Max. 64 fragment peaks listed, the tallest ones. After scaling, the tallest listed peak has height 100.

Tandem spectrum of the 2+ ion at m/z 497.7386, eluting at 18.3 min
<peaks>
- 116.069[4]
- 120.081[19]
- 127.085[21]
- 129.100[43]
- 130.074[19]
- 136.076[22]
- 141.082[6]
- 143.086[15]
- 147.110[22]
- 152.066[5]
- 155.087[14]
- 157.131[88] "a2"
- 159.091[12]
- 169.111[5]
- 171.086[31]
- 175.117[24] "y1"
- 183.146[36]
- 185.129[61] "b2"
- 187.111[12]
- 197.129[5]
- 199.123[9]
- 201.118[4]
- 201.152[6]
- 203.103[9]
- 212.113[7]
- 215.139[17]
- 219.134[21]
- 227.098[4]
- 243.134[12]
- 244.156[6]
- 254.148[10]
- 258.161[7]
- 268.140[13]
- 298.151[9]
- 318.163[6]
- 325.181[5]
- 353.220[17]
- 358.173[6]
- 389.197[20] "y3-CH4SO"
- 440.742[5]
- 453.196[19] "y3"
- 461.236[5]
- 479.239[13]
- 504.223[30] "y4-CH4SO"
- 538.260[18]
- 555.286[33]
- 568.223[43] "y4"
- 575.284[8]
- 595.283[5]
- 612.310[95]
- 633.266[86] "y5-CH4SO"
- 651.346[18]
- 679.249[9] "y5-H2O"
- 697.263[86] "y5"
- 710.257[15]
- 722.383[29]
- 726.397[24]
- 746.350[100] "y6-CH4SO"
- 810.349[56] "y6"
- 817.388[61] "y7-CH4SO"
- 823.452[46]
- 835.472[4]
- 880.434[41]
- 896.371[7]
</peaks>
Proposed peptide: LAIEDMM[+15.9949]R
Chance of being right: 0.60
Not ruled out: LAIEDM[+15.9949]MR (prob. 0.40)
The peaks do not settle the modification site.
Observed mass: 993.463 Da
Looks chimeric with: GTIALYAER, charge 2, m/z 497.27; its peaks: 538.260 is y4; 651.346 is y5; 722.383 is y6; 835.472 is y7

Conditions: Digestion: trypsin.